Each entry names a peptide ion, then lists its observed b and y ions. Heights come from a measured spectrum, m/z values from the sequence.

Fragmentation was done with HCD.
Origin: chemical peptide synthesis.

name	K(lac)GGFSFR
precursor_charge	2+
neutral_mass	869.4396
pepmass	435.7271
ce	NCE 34
#mass	relative abundance	annotation
175.119	1000	y1
258.145	21	b2
322.187	45	y2
409.219	39	y3
462.235	463	b4
549.267	13	b5
556.288	20	y4

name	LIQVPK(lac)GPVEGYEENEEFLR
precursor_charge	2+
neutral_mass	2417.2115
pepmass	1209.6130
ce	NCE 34
#mass	relative abundance	annotation
175.119	106	y1
227.175	330	b2
288.203	37	y2
355.234	1000	b3
435.271	82	y3
454.302	86	b4
564.314	97	y4
693.357	36	y5
751.471	11	b6
805.870	25	y13++
807.400	109	y6
834.381	28	y14++
934.439	40	y15++
936.442	90	y7
982.965	264	y16++
1032.500	44	y17++
1065.485	98	y8
1228.548	63	y9
1285.570	350	y10
1414.612	180	y11
1513.681	27	y12
1610.733	270	y13
1667.755	378	y14
1867.871	52	y15
1964.924	457	y16

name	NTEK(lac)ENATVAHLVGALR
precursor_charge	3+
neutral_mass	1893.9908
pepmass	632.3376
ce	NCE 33
#mass	relative abundance	annotation
175.119	656	y1
216.098	533	b2
288.203	163	y2
345.140	101	b3
383.240	275	y7++
416.262	495	y4
418.759	120	y8++
515.330	725	y5
518.817	270	y10++
554.335	213	y11++
611.357	378	y12++
628.414	666	y6
675.878	375	y13++
765.473	852	y7
775.936	266	y14++
836.510	1000	y8
840.457	145	y15++
935.578	451	y9
1036.626	324	y10
1107.663	159	y11
1221.706	183	y12
1350.749	167	y13

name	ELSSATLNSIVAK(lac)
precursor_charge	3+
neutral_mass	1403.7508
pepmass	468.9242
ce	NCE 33
#mass	relative abundance	annotation
110.071	2	y1++
219.134	5	y1
243.134	2	b2
330.166	91	b3
408.745	2	y7++
417.198	3	b4
459.269	1	y8++
538.303	1000	y10++
638.361	51	y12++
703.398	14	y6
816.410	253	b8
903.442	4	b9
1075.599	6	y10

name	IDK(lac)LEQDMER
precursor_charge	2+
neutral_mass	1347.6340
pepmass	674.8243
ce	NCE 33
#mass	relative abundance	annotation
175.119	209	y1
229.118	104	b2
304.162	55	y2
429.234	553	b3
435.202	231	y3
542.318	22	b4
550.229	160	y4
560.769	56	y8++
678.288	368	y5
807.330	1000	y6
920.414	839	y7
1120.530	329	y8
1235.557	383	y9

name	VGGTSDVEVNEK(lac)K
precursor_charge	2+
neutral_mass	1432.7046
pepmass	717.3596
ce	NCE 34
#mass	relative abundance	annotation
147.113	226	y1
157.097	391	b2
214.119	272	b3
315.166	155	b4
347.229	660	y2
402.198	19	b5
476.271	205	y3
517.225	154	b6
590.314	735	y4
616.294	29	b7
689.383	522	y5
745.336	73	b8
818.425	1000	y6
844.405	36	b9
917.494	519	y7
1032.521	445	y8
1087.490	35	b11
1119.553	640	y9
1220.600	87	y10
1277.622	126	y11
1334.643	325	y12

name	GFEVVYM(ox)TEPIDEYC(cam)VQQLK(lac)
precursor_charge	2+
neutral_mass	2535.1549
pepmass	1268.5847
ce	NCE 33
#mass	relative abundance	annotation
205.097	806	b2
334.140	1000	b3
433.208	539	b4
532.277	99	b5

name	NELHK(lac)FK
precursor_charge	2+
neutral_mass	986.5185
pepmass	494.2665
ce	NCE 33
#mass	relative abundance	annotation
147.113	706	y1
244.093	701	b2
294.181	267	y2
316.182	448	y4++
357.177	122	b3
372.724	198	y5++
437.245	67	y6++
494.297	858	y3
631.356	1000	y4
694.352	101	b5
744.440	564	y5
841.420	577	b6
873.483	190	y6

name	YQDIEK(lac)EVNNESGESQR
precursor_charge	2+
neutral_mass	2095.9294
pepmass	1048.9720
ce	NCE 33
#mass	relative abundance	annotation
175.119	476	y1
292.129	504	b2
390.210	348	y3
407.156	1000	b3
576.274	124	y5
663.306	528	y6
792.348	266	y7
906.391	299	y8
1020.434	989	y9
1119.503	731	y10
1248.545	766	y11
1448.661	780	y12
1577.704	566	y13
1578.692	369	b13
1805.815	191	y15

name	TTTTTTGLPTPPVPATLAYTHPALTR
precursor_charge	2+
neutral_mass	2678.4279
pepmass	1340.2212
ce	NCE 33
#mass	relative abundance	annotation
175.119	216	y1
203.103	213	b2
557.341	599	y5
694.399	152	y6
706.388	260	y13++
852.975	885	y16++
958.510	202	y8
1029.548	173	y9
1411.769	1000	y13
1607.890	183	y15
1704.943	585	y16
1903.044	789	y18

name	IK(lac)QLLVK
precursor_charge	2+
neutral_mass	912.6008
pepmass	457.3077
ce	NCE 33
#mass	relative abundance	annotation
147.113	922	y1
246.181	418	y2
314.207	325	b2
359.265	198	y3
400.766	110	y6++
442.266	979	b3
472.349	320	y4
555.350	620	b4
600.408	462	y5
800.524	1000	y6

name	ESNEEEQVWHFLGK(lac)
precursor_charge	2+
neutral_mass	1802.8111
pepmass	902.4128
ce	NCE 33
#mass	relative abundance	annotation
110.071	163	immonium H
217.082	110	b2
219.134	467	y1
276.155	1000	y2
331.125	151	b3
389.239	130	y3
460.167	116	b4
536.308	144	y4
589.210	56	b5
673.367	557	y5
718.253	48	b6
846.311	68	b7
859.446	357	y6
945.380	75	b8
958.515	153	y7
1086.573	226	y8
1131.459	27	b9
1215.616	122	y9
1268.518	88	b10
1344.658	75	y10
1415.586	68	b11
1473.701	27	y11
1528.670	33	b12
1585.692	26	b13

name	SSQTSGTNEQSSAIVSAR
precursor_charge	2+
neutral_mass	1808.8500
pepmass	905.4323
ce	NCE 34
#mass	relative abundance	annotation
175.071	48	b2
175.119	312	y1
246.156	107	y2
303.130	92	b3
333.188	1000	y3
404.178	116	b4
432.257	422	y4
545.341	183	y5
616.378	140	y6
703.410	213	y7
790.442	489	y8
892.364	24	b9
918.500	425	y9
1047.543	332	y10
1161.586	431	y11
1262.634	276	y12
1319.655	582	y13
1406.687	541	y14
1507.735	281	y15

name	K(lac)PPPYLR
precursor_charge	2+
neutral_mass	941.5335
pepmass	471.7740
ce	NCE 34
#mass	relative abundance	annotation
175.119	136	y1
274.663	76	y4++
288.203	20	y2
298.176	68	b2
323.190	367	y5++
371.716	291	y6++
395.229	50	b3
451.266	29	y3
548.319	362	y4
645.372	1000	y5
655.345	4	b5
742.425	265	y6